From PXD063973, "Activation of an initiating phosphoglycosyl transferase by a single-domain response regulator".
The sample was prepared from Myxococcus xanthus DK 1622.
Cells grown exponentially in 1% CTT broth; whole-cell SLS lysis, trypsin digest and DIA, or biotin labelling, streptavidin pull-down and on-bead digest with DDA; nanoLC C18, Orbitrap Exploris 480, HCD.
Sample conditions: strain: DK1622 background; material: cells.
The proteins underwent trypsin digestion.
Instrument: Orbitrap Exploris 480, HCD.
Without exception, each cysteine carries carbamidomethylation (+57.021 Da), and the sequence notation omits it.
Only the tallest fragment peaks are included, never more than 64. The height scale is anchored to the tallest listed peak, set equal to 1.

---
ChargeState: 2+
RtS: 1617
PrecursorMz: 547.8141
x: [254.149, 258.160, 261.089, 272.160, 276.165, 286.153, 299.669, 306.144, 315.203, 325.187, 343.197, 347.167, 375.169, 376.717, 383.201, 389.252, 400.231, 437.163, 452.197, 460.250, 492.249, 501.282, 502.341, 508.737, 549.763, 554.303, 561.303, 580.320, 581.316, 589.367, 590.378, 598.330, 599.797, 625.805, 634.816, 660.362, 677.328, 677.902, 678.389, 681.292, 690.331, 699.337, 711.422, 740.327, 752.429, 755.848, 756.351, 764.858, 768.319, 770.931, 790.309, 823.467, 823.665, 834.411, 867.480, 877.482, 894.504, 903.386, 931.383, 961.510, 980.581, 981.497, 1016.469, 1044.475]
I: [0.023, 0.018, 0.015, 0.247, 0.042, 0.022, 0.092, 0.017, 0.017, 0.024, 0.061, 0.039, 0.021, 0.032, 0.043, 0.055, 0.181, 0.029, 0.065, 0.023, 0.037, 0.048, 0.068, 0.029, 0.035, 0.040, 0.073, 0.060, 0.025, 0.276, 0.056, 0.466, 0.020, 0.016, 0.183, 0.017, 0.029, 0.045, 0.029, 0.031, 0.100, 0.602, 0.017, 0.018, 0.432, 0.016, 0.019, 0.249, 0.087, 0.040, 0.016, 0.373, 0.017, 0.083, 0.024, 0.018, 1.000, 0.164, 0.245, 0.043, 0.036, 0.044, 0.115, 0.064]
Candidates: {"SIAAYSLLTR": 0.99}
Mass error: +0.4 ppm | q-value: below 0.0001 | From protein: Serine/threonine protein kinase (MXAN_6183, Q1CZ59) | Taxon: Myxococcus xanthus
Assignments: 276.17 = y2+, 389.25 = y3+, 589.37 = y5+, 752.43 = y6+, 376.72 = y6++, 823.47 = y7+, 894.50 = y8+, 272.16 = b3+, 343.20 = b4+, 877.48 = y8-NH3+, 254.15 = b3-H2O+, 325.19 = b4-H2O+, 315.20 = a4+, 306.14 = int. AAY